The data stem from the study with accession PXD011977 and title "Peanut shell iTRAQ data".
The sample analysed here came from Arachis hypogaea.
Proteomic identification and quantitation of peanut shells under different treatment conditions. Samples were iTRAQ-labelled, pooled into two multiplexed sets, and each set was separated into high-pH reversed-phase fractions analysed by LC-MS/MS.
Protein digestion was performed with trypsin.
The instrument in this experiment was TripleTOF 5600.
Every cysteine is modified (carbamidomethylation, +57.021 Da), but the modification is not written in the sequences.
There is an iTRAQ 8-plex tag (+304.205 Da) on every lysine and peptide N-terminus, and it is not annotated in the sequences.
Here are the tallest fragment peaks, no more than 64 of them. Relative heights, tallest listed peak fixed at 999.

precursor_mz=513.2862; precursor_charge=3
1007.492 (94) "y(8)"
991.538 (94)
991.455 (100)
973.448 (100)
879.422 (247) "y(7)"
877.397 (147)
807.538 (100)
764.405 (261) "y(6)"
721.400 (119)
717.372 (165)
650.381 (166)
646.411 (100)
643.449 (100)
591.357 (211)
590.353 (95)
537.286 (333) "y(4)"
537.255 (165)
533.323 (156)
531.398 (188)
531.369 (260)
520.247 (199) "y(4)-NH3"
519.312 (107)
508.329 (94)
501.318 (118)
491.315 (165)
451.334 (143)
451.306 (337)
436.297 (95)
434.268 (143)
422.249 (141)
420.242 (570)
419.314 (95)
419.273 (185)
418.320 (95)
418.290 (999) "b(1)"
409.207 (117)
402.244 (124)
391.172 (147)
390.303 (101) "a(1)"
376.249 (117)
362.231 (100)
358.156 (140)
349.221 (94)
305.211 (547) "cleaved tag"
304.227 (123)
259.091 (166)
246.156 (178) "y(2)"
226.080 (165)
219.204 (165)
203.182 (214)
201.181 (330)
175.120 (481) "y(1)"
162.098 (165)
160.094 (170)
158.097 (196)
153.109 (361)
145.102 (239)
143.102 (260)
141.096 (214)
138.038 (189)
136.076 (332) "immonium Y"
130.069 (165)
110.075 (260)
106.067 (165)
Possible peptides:
1. IIQDNIQYAR | secure
Modified residues: only the fixed ones
Monoisotopic mass: 1536.8567 Da
Mass error: -12.9 ppm
Share of listed intensity explained: 30%
Measured neutral mass: 1536.837 Da